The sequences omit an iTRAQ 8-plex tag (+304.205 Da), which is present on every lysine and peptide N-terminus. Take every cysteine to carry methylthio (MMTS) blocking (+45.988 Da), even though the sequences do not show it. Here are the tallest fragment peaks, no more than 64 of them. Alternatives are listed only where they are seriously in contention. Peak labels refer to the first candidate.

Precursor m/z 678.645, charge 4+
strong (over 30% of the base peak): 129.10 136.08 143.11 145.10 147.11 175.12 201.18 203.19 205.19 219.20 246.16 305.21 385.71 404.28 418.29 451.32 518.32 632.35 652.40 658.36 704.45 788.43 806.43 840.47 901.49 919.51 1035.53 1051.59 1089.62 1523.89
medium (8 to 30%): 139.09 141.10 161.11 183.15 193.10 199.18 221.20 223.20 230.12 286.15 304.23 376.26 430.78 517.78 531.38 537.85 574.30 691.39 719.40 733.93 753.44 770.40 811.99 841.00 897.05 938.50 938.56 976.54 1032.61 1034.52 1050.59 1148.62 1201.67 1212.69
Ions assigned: y1 at 451.32, y4 at 704.45, y5++ at 430.78, y7++ at 537.85, y9++ at 652.40, y10++ at 733.93, y11 at 1523.89, y12++ at 811.99, b1 at 404.28, b2 at 518.32, b4 at 719.40, b5 at 806.43, b6 at 919.51, b7 at 1032.61, b8 at 1089.62, y11-H2O++ at 753.44, b5-H2O at 788.43, immonium Y at 136.08
Proposed peptide: VNNSSLIGVGYTQTLRPGVK
Confidence: 99%
Modified residues: only the fixed ones | Chemical formula: C106[13C]14H203N33[15N]2O35 | Intensity explained: 36% | Backbone bonds with an ion: 14 of 19 | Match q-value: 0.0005 | Source protein: Non-selective voltage-gated ion channel VDAC2 (VDAC2, P45880) | Stretches of unproven order: N3-S4, T12-Q13, T14-L15, P17-V19

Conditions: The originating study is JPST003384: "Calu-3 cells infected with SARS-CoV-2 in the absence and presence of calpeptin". In terms of species, the sample is from Homo sapiens. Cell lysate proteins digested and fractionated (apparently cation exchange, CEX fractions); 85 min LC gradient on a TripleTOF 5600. The digesting enzyme was trypsin. Acquisition was done on TripleTOF 5600.